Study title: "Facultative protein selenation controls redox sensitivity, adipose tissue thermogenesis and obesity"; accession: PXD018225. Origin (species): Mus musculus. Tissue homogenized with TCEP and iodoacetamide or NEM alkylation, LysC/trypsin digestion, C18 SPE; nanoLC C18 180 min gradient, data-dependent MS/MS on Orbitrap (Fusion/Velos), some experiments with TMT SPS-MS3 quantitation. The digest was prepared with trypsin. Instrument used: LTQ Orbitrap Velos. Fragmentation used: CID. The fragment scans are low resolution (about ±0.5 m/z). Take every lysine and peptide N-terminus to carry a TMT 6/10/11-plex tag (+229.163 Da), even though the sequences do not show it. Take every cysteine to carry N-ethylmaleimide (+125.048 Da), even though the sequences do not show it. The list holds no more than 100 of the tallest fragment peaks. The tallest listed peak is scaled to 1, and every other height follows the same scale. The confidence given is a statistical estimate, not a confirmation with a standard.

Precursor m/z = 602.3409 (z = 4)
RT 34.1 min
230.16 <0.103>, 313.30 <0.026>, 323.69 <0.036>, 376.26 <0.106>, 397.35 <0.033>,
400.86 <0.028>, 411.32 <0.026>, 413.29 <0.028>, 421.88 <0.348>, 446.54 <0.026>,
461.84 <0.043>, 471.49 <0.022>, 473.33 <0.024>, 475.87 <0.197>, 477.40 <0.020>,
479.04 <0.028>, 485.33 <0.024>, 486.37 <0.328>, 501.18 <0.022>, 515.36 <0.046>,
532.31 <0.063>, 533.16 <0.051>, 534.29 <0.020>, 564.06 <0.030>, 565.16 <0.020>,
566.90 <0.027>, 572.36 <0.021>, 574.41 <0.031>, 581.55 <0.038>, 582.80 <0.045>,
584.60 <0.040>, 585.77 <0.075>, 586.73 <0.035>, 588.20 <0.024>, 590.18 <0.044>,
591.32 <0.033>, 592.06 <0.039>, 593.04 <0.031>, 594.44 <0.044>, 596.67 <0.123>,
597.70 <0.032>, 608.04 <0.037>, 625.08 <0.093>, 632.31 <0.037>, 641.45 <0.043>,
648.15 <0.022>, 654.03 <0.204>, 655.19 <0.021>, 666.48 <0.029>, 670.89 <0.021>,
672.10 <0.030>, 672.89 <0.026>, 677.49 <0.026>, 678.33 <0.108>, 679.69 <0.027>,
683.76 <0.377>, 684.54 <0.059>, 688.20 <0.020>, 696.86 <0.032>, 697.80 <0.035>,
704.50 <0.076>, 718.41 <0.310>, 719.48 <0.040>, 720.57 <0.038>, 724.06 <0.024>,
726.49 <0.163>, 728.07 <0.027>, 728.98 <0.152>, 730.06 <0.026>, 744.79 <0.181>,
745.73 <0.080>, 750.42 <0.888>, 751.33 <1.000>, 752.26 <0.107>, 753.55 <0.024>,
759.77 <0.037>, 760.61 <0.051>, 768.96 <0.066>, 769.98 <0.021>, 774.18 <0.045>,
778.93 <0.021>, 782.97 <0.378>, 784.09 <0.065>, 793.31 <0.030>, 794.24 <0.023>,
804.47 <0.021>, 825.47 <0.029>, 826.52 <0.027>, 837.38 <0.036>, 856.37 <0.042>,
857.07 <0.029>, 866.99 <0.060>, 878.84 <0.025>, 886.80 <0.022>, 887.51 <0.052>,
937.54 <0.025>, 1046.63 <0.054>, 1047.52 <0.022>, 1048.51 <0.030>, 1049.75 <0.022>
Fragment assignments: 376.26 (y1), 421.88 (y4(2+)), 728.98 (y9(2+)), 475.87 (b4(2+)), 596.67 (b6(2+)), 654.03 (b7(2+)), 718.41 (b8(2+)), 782.97 (b9(2+)), 678.33 (y3-NH3), 486.37 (y9(3+) or y5(2+))
Top candidate: SKFELENEEFYRK
Assignment confidence: confident
Theoretical neutral mass: 2405.3199 Da
Precursor mass error: +6.0 ppm
Backbone bonds with an ion: 6 of 12
Species: Mus musculus
Order not shown by the fragments: S1-E4, L5-E6, F10-R12